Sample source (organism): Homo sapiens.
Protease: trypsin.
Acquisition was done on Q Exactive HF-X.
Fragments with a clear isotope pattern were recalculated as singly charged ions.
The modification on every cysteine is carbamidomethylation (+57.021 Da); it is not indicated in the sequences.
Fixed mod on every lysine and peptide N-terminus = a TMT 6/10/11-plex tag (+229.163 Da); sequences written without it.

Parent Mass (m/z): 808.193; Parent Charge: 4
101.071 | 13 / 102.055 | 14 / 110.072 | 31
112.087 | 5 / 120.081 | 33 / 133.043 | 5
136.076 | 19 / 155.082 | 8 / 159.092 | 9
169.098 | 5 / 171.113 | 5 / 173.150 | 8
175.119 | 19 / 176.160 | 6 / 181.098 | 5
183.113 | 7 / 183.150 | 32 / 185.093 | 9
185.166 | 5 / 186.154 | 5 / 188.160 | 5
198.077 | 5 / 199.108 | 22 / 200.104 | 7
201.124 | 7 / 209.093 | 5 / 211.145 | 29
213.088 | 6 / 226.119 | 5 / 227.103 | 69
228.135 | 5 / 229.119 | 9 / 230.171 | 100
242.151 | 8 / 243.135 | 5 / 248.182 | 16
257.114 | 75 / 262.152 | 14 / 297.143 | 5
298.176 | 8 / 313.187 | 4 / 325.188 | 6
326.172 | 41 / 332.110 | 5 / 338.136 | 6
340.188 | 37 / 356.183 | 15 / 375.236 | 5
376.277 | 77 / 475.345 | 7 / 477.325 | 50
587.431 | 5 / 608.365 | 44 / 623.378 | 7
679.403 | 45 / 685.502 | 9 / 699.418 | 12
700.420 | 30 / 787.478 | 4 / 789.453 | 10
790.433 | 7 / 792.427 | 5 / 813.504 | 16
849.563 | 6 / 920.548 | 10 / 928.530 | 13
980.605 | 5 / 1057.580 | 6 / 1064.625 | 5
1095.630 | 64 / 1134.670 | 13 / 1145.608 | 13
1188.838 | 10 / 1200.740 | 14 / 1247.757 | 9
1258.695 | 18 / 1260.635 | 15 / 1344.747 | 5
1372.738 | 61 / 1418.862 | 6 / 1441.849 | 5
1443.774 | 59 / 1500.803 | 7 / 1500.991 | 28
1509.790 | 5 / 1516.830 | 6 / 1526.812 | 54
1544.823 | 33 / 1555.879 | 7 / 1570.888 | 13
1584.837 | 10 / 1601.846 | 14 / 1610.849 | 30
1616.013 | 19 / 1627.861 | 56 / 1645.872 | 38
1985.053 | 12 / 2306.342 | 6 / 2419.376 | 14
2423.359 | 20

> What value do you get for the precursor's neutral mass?
From (m/z − 1.00728) × 4 we get 3228.743 Da.

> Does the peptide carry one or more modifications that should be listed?
Modifications to report: none.

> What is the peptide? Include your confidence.
KVYMDYNATTPLEPEVIQAMTK
Confidence: 99%
Runners-up: n/a

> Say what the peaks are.
immonium Q	101.071
immonium E	102.055
immonium Y	136.076
intact tag	230.171
internal-IQA	313.187
internal-PEV	326.172
internal-PLE	340.188
y1	376.277
y2	477.325
b1	587.431
y3	608.365
y4	679.403
y5-H2O	789.453
y5-NH3	790.433
b3	849.563
y6	920.548
b4	980.605
b5	1095.630
b6	1258.695
a7	1344.747
b7	1372.738
b8	1443.774
a9	1516.830
b9-H2O	1526.812
b9	1544.823
b10-H2O	1627.861
b10	1645.872
b13	1985.053

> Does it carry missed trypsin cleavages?
Yes; the enzyme missed 1, after K1.

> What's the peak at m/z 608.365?
The ion y3 accounts for m/z 608.365: the last 3 residues (MTK), charge 1+.

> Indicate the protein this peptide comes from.
Selenocysteine lyase (SCLY, Q96I15), residues 31 to 52.